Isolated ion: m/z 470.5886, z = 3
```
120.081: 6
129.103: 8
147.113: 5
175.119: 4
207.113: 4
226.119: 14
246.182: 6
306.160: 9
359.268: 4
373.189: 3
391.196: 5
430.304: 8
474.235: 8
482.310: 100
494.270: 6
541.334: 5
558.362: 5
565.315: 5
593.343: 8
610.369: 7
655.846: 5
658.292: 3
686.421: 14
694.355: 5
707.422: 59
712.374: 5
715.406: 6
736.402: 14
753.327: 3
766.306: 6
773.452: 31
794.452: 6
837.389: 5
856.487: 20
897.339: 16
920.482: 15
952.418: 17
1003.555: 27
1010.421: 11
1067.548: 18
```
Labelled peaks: 120.08 (imm(F)); 129.10 (y1-H2O); 147.11 (y1); 246.18 (y2); 359.27 (y3); 391.20 (int. DKF); 430.30 (y4); 541.33 (y5-NH3); 558.36 (y5); 655.85 (y12^2+); 686.42 (y7); 773.45 (y8); 856.49 (y9-CH4SO); 920.48 (y9); 1003.56 (y10-CH4SO); 1067.55 (y10)
Top candidate: VDKFM[Oxidation]SGAQALVK - high, 99%
Bond coverage: 10 of 12
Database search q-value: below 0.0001
Protein match: Putative histamine-releasing factor (BN1205_000680, B9PRK3)
Protein positions: 110-122
Precursor neutral mass: 1408.744 Da
Residues whose order the peaks leave open: D2-K3, G7-A8

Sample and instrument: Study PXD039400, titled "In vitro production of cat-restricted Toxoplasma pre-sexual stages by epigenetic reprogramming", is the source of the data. The study's record names Homo sapiens and Toxoplasma gondii RH. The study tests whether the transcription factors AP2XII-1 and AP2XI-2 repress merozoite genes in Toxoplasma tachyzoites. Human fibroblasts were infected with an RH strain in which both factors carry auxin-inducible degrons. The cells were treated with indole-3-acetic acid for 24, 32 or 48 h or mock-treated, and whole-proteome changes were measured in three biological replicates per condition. For digestion, trypsin was used. MS/MS acquired on Q Exactive HF.